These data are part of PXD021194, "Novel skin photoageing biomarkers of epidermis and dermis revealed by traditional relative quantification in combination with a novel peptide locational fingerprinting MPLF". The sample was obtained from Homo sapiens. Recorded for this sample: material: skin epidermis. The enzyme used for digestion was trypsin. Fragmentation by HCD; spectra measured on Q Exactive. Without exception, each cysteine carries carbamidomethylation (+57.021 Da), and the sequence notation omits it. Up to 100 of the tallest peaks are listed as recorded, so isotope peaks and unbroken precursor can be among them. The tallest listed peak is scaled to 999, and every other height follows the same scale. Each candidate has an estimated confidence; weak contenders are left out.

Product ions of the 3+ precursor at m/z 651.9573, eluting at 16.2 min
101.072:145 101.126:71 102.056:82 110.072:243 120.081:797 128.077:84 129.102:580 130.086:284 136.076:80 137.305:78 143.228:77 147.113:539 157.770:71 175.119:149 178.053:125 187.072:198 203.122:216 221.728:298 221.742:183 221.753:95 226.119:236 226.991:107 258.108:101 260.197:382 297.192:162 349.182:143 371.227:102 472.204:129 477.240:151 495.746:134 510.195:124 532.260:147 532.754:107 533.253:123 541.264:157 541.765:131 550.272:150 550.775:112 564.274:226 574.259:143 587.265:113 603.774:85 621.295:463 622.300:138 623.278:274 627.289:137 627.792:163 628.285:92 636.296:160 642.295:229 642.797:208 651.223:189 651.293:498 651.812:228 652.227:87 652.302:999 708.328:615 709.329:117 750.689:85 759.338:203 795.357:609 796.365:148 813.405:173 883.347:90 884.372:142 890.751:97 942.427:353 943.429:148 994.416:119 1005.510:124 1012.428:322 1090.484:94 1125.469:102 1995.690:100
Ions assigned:
101.072 → imm(Q)
102.056 → imm(E)
110.072 → imm(H)
120.081 → imm(F)
175.119 → y1
187.072 → b2
349.182 → y3
477.240 → y4
510.195 → b5
564.274 → y5
621.295 → y6
622.300 → y6 13C
623.278 → b6
708.328 → y7
709.329 → y7 13C
795.357 → y8
796.365 → y8 13C
884.372 → b9
942.427 → y9
943.429 → y9 13C
994.416 → b10-H2O
1012.428 → b10
Putative peptide: GEDAHLSSSQFSSGSQSSR
Assignment confidence: 99%
Modifications: none
Molecular formula: C77H120N26O34
Calculated mass: 1952.8460 Da
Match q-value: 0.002
Measured neutral mass: 1952.850 Da
Termini: one end was not made by the enzyme
Order taken from the database: G1-E2, D3-H5